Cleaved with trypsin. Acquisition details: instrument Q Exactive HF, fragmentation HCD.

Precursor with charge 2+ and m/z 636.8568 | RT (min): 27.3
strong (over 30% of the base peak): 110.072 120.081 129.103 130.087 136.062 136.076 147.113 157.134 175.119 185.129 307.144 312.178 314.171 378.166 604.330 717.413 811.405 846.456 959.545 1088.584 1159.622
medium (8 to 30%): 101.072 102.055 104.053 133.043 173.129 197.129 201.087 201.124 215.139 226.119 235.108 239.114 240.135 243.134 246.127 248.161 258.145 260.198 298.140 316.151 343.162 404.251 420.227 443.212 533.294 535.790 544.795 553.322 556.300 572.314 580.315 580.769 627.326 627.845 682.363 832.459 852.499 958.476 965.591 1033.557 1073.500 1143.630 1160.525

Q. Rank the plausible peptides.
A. IAELELAEKEK (very high, 99%)

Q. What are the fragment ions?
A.
147.11,y1
404.25,y3
533.29,y4
604.33,y5
717.41,y6
846.46,y7
959.55,y8
1088.58,y9
544.80,y9(2+)
1159.62,y10
580.32,y10(2+)
185.13,b2
314.17,b3
556.30,b5
129.10,y1-18
130.09,y1-17
258.15,y2-18
535.79,y9-18(2+)
157.13,a2
201.09,internal AE
215.14,internal EL-28
243.13,internal EL
443.21,internal AELE
102.06,imm. E
Probable co-eluting peptide: LSDFEEQIHR (2+, m/z 637.31): y1 175.12, b2 201.12, y2 312.18, b3 316.15, y4 553.32, y5 682.36, y6 811.41, y7 958.48, y8 1073.50